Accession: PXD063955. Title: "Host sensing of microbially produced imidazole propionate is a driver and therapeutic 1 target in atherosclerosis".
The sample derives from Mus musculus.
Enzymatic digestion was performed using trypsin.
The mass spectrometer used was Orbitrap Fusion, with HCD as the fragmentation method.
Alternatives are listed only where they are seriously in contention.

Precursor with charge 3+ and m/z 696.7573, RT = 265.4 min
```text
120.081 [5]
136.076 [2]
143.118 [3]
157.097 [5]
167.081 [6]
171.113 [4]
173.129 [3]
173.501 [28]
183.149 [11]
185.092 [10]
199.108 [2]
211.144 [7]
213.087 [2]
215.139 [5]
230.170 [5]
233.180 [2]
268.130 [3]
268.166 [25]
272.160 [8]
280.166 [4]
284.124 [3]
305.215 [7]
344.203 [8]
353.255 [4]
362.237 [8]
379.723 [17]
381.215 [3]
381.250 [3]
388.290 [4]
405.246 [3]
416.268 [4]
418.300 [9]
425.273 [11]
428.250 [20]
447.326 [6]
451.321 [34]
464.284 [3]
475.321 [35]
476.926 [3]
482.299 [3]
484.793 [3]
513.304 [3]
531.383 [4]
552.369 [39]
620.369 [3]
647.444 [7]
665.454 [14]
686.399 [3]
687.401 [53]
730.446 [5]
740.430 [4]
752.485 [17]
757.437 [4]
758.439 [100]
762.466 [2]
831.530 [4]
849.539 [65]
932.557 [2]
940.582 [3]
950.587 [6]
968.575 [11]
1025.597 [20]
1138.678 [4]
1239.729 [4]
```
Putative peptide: (+304.21)-GLPDAPLGLTPSLTK(+304.21)
Match confidence: very high
Calculated monoisotopic mass: 2087.2487 Da; Mass error: +0.6 ppm; Matched intensity: 79%; Bond coverage: 12 of 14; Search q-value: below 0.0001; Protein match: Protein Wiz (Wiz, O88286); Position in protein: 952-966; Observed mass: 2087.250 Da; Residues whose order the peaks leave open: P3-D4, P6-L7
Peak annotations:
758.439  b_5+
849.539  y_5+
687.401  b_4+
552.369  y_2+
475.321  b_2+
451.321  y_1+
268.166  internal PLG
1025.597  b_8+
752.485  y_4+
665.454  y_3+
425.273  y_5++
183.149  internal LP-CO
968.575  b_7+
185.092  internal PS
362.237  b_1+
272.160  internal GLT
305.215  intact tag
211.144  internal LP
647.444  y_3-H2O+
447.326  a_2+
950.587  y_6+
167.081  internal PS-H2O
157.097  internal PS-CO
730.446  a_5+
215.139  internal LT
831.530  y_5-H2O+
740.430  b_5-H2O+
1138.678  b_9+
416.268  y_5-H2O++
171.113  internal LG
1239.729  b_10+
940.582  a_7+
381.250  internal PLGL
284.124  internal PDA
482.299  internal PLGLT
143.118  internal LG-CO
199.108  internal TP
213.087  internal PD